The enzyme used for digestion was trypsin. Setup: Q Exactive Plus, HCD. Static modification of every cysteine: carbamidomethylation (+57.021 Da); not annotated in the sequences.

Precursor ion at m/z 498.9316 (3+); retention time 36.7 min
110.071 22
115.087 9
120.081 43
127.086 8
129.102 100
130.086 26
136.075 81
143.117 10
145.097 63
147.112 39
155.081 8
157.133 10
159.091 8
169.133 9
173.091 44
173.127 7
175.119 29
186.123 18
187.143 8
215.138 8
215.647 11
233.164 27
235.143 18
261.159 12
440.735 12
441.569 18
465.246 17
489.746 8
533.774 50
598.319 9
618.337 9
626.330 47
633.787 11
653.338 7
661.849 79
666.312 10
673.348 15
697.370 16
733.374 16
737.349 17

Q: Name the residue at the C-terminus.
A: Arginine, i.e. R.

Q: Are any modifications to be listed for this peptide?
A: Yes, the peptide bears deamidation on Q10.

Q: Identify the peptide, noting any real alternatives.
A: TAAGKWSYAQ(+0.98)VRR (0.95)

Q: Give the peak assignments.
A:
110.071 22 ?
115.087 9 ?
120.081 43 ?
127.086 8 ?
129.102 100 ?
130.086 26 ?
136.075 81 immonium Y
143.117 10 ?
145.097 63 a2+
147.112 39 ?
155.081 8 b2-H2O+
157.133 10 ?
159.091 8 immonium W
169.133 9 ?
173.091 44 b2+
173.127 7 ?
175.119 29 y1+
186.123 18 int GK
187.143 8 ?
215.138 8 ?
215.647 11 y3++
233.164 27 ?
235.143 18 ?
261.159 12 ?
440.735 12 y7++
441.569 18 y11+++
465.246 17 y12+++
489.746 8 ?
533.774 50 y8++
598.319 9 ?
618.337 9 ?
626.330 47 y10++
633.787 11 ?
653.338 7 y11-NH3++
661.849 79 y11++
666.312 10 ?
673.348 15 ?
697.370 16 y12++
733.374 16 ?
737.349 17 ?